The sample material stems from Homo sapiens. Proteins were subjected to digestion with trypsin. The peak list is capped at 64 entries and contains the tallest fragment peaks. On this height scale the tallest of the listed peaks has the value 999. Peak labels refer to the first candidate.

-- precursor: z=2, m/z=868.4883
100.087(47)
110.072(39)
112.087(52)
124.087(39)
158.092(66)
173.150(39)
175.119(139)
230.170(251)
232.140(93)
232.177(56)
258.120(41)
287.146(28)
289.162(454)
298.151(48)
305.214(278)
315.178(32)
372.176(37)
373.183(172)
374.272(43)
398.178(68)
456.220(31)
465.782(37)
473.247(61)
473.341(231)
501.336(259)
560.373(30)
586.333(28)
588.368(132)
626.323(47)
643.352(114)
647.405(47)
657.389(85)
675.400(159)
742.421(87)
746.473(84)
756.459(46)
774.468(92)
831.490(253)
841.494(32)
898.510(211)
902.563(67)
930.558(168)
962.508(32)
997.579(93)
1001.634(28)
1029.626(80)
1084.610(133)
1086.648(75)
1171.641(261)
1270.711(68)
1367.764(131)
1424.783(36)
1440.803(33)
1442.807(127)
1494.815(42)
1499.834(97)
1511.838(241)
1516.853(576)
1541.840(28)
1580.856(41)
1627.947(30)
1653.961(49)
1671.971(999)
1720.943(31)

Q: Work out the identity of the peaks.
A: 175.119: y1; 232.140: y2; 962.508: y10; 501.336: b2; 588.368: b3; 675.400: b4; 774.468: b5; 831.490: b6; 930.558: b7; 1029.626: b8; 1086.648: b9; 158.092: y1-NH3; 315.178: y3-CH4SO; 586.333: y6-CH4SO; 643.352: y7-CH4SO; 742.421: y8-CH4SO; 841.494: y9-CH4SO; 898.510: y10-CH4SO; 473.247: y10-NH3(2+); 997.579: y11-CH4SO; 1084.610: y12-CH4SO; 1171.641: y13-CH4SO; 1270.711: y14-CH4SO; 657.389: b4-H2O; 756.459: b5-H2O; 374.272: a1; 473.341: a2; 560.373: a3; 647.405: a4; 746.473: a5; 902.563: a7; 1001.634: a8; 112.087: Imm-R-NH3; 305.214: whole tag

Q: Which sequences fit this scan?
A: (+304.21)-PVSSVGVVGLGTM(+15.99)GR
Chance of being right: 99%

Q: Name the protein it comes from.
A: Peroxisomal bifunctional enzyme (EHHADH, Q08426), residues 296 to 310.